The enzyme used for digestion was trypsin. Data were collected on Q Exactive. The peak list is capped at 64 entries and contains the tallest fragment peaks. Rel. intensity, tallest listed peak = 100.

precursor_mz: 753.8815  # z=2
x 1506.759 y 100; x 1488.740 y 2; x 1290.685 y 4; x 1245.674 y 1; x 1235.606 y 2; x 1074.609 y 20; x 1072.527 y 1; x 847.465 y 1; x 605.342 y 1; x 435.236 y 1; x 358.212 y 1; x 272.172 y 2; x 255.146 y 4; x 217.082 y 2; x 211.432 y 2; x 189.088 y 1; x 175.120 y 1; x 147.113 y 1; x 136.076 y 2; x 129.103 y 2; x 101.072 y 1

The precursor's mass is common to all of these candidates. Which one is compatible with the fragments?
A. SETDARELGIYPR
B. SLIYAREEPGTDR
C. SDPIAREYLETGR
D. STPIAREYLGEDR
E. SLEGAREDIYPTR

A, namely SETDARELGIYPR.

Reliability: 99%
Annotation:
- 1506.759: precursor
- 1074.609: y9
- 1290.685: y11
- 255.146: y2-NH3
- 272.172: y2
- 136.076: immonium Y
- 217.082: b2
- 175.120: y1
- 1072.527: b10
- 605.342: y5
- 847.465: y7
- 435.236: y3
- 189.088: a2